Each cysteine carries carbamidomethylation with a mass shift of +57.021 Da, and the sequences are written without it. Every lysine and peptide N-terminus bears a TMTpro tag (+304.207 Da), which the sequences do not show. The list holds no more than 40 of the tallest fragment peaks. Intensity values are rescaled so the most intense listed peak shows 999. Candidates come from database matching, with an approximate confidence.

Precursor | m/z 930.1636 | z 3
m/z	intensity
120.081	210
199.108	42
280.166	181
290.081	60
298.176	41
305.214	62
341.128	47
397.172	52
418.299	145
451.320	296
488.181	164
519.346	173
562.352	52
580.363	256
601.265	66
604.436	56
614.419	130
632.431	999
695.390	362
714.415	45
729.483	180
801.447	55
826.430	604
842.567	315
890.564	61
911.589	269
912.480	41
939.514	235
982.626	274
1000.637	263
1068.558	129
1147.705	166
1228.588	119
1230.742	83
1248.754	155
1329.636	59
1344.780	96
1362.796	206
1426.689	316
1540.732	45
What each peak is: 451.320 -> y1+ +K, 580.363 -> y2+ +E, 695.390 -> y3+ +D, 826.430 -> y4+ +M, 939.514 -> y5+ +I, 1068.558 -> y6+ +E, 1228.588 -> y7+ +C, 1329.636 -> y8+ +T, 1426.689 -> y9+ +P, 1540.732 -> y10+ +N, 418.299 -> b1+ +I, 519.346 -> b2+ +T, 632.431 -> b3+ +L, 729.483 -> b4+ +P, 842.567 -> b5+ +L, 1000.637 -> b7+ +SA, 1147.705 -> b8+ +F, 1248.754 -> b9+ +T, 1362.796 -> b10+ +N, 562.352 -> y2-H2O+, 614.419 -> b3-H2O+, 911.589 -> b6-H2O+, 982.626 -> b7-H2O+, 1230.742 -> b9-H2O+, 1344.780 -> b10-H2O+, 604.436 -> a3+, 199.108 -> int(PT), 280.166 -> int(PLS-H2O), 290.081 -> int(CE), 298.176 -> int(PLS), 488.181 -> int(PTCE), 601.265 -> int(PTCEI), 120.081 -> F immonium, 305.214 -> cleaved tag
Proposed peptide: ITLPLSAFTNPTCEIMDEK
Reliability: 99%
PTMs: only the fixed ones
Formula: C111[13C]14H204N24[15N]4O38S2
Calculated mass: 2787.4684 Da
Share of listed intensity explained: 96%
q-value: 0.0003

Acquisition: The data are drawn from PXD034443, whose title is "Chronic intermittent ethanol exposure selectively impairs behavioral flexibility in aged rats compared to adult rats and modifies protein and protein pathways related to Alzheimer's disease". Species sampled: Rattus norvegicus. The sample: material: hippocampus; time: aged (70 weeks old at start); tmt mix: ethanol gavage and water gavage rats; fraction: 13. The proteins underwent trypsin digestion. Which instrument? Q Exactive HF.